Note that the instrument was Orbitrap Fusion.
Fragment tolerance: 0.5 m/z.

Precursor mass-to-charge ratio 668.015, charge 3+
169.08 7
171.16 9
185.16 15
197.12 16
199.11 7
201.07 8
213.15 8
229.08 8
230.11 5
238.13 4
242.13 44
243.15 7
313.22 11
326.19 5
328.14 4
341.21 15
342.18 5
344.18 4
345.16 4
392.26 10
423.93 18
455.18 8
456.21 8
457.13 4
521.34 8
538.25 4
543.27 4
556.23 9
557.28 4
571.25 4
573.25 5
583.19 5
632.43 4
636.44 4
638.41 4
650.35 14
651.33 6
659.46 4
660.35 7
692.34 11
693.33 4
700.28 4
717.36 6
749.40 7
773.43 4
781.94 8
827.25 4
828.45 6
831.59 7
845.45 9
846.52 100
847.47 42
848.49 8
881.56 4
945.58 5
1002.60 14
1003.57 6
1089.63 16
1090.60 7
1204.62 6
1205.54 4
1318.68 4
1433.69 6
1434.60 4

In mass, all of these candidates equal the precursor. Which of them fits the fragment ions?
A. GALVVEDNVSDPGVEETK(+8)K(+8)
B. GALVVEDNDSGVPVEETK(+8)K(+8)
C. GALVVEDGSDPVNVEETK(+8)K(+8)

Best fit: B

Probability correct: 99%
Peak labels: y7 at 846.52 | b3 at 242.13 | y7+i at 847.47 | y7²⁺ at 423.93 | y3²⁺ at 197.12 | y10 at 1089.63 | b4 at 341.21 | y5 at 650.35 | y9 at 1002.60 | a4 at 313.22 | y3 at 392.26 | b4²⁺ at 171.16 | y14²⁺ at 781.94 | y4 at 521.34 | y15²⁺ at 831.59 | y10+i at 1090.60 | y6 at 749.40 | y13²⁺ at 717.36 | y7-H2O at 828.45 | y9+i at 1003.57 | y11 at 1204.62 | y13 at 1433.69 | y5+i at 651.33 | y8 at 945.58 | y11+i at 1205.54 | y13+i at 1434.60 | y5-H2O at 632.43 | y12 at 1318.68